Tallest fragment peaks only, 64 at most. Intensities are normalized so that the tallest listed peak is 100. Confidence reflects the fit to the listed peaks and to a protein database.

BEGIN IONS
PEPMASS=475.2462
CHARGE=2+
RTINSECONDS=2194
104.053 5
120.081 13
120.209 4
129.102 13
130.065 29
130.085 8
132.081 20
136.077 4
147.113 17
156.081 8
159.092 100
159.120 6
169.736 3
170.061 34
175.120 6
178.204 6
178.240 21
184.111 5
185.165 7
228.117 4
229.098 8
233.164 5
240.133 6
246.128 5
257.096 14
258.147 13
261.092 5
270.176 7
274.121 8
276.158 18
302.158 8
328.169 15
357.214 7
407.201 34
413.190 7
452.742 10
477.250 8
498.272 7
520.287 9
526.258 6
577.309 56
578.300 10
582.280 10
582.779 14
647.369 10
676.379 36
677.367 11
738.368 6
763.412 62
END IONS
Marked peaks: 147.113: y1 | 276.158: y2 | 407.201: y3 | 520.287: y4 | 577.309: y5 | 676.379: y6 | 763.412: y7 | 274.121: b2 | 129.102: y1-H2O | 258.147: y2-H2O | 246.128: a2 | 261.092: int(ME) | 302.158: int(GLM) | 104.053: Imm-M | 159.092: Imm-W
Match: WSVGLMEK (confidence 0.99)
Modified residues: none
Elemental formula: C43H68N10O12S
Calculated mass: 948.4739 Da
Share of listed intensity explained: 53%
Cleavages seen: 7 of 7
From protein: Uncharacterized protein (I4F81_011762, A0ACC3CG76)
Residues: 416-423

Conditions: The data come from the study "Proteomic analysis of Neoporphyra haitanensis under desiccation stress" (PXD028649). The sample was obtained from Pyropia haitanensis. The study asks how the intertidal red alga Neoporphyra haitanensis responds at the protein level to desiccation and rehydration cycling. Thalli were air-dried to set relative water contents and then rehydrated. These runs compare fully hydrated thalli with thalli dried to 5% relative water content, using label-free proteomics. The sample: material: thalli; treatment: hydrated (control). The digestion used trypsin. Fragment spectra were generated by HCD and measured on Orbitrap Fusion Lumos.